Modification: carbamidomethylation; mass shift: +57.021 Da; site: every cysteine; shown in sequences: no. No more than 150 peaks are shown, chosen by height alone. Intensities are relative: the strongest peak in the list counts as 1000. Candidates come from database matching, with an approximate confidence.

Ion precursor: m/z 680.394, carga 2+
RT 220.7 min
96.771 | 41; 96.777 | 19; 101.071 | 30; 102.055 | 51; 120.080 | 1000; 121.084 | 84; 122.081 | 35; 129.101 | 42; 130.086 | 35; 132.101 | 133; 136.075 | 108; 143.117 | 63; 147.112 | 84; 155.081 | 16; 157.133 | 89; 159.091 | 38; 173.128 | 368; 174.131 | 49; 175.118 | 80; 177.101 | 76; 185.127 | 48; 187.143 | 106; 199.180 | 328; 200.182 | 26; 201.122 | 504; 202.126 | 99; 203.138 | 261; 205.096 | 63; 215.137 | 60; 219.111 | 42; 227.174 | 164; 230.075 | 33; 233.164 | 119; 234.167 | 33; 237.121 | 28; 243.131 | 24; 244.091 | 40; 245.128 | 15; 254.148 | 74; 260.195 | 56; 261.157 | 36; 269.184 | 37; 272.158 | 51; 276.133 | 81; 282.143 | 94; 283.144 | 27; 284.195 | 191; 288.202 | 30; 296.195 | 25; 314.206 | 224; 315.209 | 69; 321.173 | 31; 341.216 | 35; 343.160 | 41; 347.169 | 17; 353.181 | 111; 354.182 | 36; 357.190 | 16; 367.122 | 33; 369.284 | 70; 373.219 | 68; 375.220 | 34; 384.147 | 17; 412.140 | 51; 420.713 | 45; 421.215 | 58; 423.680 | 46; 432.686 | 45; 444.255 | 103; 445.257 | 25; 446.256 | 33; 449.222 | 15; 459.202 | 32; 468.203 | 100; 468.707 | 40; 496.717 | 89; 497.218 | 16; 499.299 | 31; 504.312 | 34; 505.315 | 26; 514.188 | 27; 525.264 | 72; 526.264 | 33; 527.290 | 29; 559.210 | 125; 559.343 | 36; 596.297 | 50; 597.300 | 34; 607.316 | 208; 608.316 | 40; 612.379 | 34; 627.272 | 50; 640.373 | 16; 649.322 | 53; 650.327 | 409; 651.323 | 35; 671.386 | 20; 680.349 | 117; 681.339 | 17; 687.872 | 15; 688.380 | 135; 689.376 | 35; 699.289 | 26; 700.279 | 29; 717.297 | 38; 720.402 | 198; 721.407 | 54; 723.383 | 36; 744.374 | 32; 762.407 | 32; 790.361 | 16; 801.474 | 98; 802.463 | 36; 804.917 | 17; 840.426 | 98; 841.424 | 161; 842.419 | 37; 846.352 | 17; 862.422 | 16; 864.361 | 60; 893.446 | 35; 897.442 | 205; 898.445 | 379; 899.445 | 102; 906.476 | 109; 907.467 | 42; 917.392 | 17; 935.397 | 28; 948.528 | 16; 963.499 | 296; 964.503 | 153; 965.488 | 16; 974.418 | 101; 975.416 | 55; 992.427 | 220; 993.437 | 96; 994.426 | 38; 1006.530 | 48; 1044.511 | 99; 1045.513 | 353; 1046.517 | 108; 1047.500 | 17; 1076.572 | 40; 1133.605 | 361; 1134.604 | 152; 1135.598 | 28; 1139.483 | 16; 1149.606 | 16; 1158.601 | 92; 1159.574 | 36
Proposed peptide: LIGLGWLYAPTR
Certainty: confident, 99%
Modifications: none | Monoisotopic mass: 1358.7711 Da | Backbone bonds with an ion: 9 of 11 | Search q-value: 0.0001
Matched peaks: 136.075: imm. Y, 159.091: imm. W, 175.118: y1, 199.180: a2, 200.182: a2 isotope, 227.174: b2, 284.195: b3, 341.216: int. IGLG, 357.190: int. LGW, 373.219: y3, 444.255: y4, 445.257: y4 isotope, 607.316: y5, 608.316: y5 isotope, 612.379: a6, 640.373: b6, 671.386: prec-H2O++, 720.402: y6, 721.407: y6 isotope, 906.476: y7, 963.499: y8, 964.503: y8 isotope, 1133.605: y10, 1134.604: y10 isotope, 1135.598: y10 2nd isotope
Apparently also in the isolation window: SLLFGPFAGFSSK (2+, m/z 679.36): 147.112: y1, 201.122: b2, 314.206: b3, 321.173: y3, 525.264: y5, 596.297: y6, 840.426: y8, 897.442: y9, 1044.511: y10

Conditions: The proteins were cleaved with trypsin. MS/MS on Q Exactive, fragmentation by HCD.